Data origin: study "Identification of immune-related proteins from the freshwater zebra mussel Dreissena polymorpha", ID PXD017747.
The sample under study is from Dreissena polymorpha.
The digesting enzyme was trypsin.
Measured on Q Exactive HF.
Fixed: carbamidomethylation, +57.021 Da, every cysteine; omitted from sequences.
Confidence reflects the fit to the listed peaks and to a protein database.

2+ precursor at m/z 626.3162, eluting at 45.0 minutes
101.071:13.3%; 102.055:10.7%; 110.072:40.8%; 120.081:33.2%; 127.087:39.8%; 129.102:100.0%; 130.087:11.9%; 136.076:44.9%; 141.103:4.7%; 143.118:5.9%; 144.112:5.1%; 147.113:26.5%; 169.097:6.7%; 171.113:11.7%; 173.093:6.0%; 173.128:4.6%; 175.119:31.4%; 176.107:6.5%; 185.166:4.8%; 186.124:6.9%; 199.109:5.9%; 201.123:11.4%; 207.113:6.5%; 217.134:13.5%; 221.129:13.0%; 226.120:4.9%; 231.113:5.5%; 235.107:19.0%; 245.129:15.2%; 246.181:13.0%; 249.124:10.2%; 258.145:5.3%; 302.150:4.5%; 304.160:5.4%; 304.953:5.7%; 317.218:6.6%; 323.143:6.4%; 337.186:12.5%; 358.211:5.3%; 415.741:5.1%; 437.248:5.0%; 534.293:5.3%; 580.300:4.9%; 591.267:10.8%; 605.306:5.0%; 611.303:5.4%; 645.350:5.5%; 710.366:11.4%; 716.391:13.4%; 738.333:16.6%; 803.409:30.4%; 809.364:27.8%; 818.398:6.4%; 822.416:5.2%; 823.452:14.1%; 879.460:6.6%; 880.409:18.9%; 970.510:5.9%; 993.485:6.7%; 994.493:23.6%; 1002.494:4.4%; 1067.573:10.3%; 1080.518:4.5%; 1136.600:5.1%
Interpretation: SGIDYANDVAVK (99%)
Formula: C54H86N14O20; Theoretical neutral mass: 1250.6143 Da; Precursor mass error: +2.8 ppm; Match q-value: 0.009; From protein: Bactericidal permeability-increasing protein (DPMN_169894, A0A9D4DYI6); Residues: 42-53; Taxon: Dreissena polymorpha; Observed mass: 1250.618 Da; Residues the ladder does not order: S1-I3, N7-V9
Ions assigned: 147.113 y(1), 246.181 y(2), 317.218 y(3), 645.350 y(6), 716.391 y(7), 879.460 y(8), 994.493 y(9), 258.145 b(3), 129.102 y(1)-18, 130.087 y(1)-17, 136.076 imm. Y